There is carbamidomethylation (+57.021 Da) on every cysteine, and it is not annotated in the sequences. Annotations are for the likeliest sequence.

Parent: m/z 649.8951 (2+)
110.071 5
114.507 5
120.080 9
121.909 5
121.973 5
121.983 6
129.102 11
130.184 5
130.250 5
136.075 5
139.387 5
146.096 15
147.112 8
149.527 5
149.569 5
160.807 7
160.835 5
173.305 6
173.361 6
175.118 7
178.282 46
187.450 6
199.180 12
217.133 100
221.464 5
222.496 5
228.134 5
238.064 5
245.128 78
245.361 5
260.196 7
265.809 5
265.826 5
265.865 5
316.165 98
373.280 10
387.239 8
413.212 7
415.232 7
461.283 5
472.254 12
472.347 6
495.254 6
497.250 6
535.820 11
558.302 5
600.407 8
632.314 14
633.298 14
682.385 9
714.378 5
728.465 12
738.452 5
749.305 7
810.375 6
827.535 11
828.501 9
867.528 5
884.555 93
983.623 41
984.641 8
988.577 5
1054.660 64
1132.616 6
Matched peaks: 147.11 [y1], 260.20 [y2], 373.28 [y3], 472.35 [y4], 600.41 [y5], 728.47 [y6], 827.54 [y7], 884.56 [y8], 983.62 [y9], 1054.66 [y10], 245.13 [b2], 316.17 [b3], 415.23 [b4], 472.25 [b5], 129.10 [y1-H2O], 867.53 [y8-NH3], 217.13 [a2], 387.24 [a4], 228.13 [internal VQ], 413.21 [internal GVQQ], 120.08 [imm(F)]
Call: (+26)-AFAVGVQQVLLK [85%]
Theoretical neutral mass: 1297.7758 Da
Mass error: -0.1 ppm
Cleavages seen: 10 of 11
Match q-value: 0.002
Protein match: Importin-7 (IPO7, O95373)
Protein's organism: Homo sapiens

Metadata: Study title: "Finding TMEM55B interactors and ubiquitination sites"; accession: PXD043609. The sample analysed here came from Homo sapiens. Sample details: strain: U2OS; material: cells; genotype: overexpression of TMEM55B-GFP; extract: GFP immunoprecipitation, gel bands. Proteolysis was carried out with trypsin. The fragmentation method was HCD, and the measurements were made on Orbitrap Fusion Lumos.